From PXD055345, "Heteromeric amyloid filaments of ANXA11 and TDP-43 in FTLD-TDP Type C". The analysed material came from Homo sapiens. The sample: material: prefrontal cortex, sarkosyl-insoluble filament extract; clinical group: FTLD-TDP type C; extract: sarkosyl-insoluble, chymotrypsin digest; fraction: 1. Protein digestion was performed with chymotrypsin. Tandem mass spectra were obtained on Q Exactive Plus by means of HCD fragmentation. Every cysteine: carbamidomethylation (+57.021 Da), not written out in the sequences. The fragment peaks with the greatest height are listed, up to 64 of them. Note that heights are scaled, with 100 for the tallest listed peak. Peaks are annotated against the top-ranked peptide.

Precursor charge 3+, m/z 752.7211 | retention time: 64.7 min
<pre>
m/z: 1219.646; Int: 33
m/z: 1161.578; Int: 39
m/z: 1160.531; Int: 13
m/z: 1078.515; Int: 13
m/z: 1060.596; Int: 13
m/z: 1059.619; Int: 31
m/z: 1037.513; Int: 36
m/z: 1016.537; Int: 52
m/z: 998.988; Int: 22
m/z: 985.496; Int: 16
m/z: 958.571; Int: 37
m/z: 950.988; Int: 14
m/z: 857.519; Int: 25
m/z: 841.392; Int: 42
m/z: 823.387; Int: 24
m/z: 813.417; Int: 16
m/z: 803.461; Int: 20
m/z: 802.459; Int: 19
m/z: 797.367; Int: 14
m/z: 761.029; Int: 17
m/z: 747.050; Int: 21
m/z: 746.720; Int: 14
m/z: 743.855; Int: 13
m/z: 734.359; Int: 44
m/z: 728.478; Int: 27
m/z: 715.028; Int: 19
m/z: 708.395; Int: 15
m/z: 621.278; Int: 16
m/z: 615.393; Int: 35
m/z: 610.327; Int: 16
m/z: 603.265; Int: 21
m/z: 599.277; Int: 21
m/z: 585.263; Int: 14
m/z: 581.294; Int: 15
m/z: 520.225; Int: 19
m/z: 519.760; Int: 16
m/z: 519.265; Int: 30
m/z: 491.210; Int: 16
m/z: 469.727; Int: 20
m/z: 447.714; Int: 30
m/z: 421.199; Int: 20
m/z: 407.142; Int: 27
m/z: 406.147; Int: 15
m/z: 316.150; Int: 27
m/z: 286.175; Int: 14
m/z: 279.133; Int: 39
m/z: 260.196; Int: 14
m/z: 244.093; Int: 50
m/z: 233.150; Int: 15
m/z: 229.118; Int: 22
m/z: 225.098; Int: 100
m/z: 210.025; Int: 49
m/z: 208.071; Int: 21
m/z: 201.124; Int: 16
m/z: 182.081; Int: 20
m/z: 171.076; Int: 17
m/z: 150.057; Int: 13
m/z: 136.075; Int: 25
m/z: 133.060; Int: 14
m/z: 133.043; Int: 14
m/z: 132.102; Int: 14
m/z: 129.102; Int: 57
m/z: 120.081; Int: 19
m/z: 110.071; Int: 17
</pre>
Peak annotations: y_1 at 132.10, y_2 at 260.20, y_6 at 615.39, y_7 at 728.48, y_8 at 857.52, y_9 at 958.57, y_10 at 1059.62, y_11 at 1219.65, y_11^2 at 610.33, y_13^2 at 708.40, y_18^2 at 1016.54, b_2 at 225.10, b_7 at 841.39, b_7^2 at 421.20, b_8^2 at 469.73, b_9 at 1037.51, b_9^2 at 519.27, b_10^2 at 599.28, b_18^2 at 998.99, b_7-H2O at 823.39, precursor-H2O^3 at 746.72, precursor-NH3^3 at 747.05, imm. H at 110.07, imm. F at 120.08, imm. C(cam) at 133.04
Top candidate: SHPRDFTPVCTTELGRAAKL, probability 0.99
Modifications: only the fixed ones
Precursor error: -2.9 ppm
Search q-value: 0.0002
Order taken from the database: S1-H2, P3-T7, G15-A18